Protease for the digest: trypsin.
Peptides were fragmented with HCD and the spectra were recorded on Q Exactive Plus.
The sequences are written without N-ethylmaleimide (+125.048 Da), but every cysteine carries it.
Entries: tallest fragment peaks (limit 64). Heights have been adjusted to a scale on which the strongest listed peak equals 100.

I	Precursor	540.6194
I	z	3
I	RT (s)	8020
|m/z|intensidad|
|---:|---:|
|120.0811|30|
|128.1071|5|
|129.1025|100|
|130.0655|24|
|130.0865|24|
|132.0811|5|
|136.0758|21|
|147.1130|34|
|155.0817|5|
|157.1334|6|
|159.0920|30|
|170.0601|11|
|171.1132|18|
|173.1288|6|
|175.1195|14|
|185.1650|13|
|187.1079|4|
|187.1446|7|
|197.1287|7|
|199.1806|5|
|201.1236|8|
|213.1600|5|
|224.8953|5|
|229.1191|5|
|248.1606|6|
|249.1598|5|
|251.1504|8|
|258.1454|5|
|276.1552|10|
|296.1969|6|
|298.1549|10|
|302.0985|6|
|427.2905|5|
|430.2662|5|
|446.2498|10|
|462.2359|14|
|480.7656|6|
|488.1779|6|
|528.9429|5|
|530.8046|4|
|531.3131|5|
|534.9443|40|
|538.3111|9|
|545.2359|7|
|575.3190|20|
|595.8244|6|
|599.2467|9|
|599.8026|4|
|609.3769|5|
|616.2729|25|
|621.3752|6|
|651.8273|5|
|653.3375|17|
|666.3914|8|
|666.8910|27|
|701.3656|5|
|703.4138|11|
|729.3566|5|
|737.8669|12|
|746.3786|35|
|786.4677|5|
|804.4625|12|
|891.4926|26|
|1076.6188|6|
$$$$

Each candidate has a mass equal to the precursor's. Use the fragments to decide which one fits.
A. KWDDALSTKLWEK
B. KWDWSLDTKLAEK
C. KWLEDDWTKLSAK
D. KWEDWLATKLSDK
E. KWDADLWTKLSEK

Answer: A
Totals of matched b and y ions: 15 for A, 5 for B, 3 for C, 4 for D and 9 for E.

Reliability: confident
Matched peaks:
129.1025: y1-H2O
534.9443: precursor-NH3³⁺
746.3786: y12²⁺
147.1130: y1
159.0920: imm(W)
891.4926: y7
616.2729: b5
130.0865: y1-NH3
575.3190: y4
653.3375: y11²⁺
462.2359: y3
737.8669: y12-NH3²⁺
804.4625: y6
703.4138: y5
298.1549: b2-NH3
276.1552: y2
446.2498: y7²⁺
538.3111: y9²⁺
599.2467: b5-NH3
201.1236: internal LS
545.2359: b4
488.1779: internal WDDA
595.8244: y10²⁺
173.1288: internal LS-CO
302.0985: internal DDA
258.1454: y2-H2O
729.3566: b6
701.3656: a6
430.2662: internal LSTK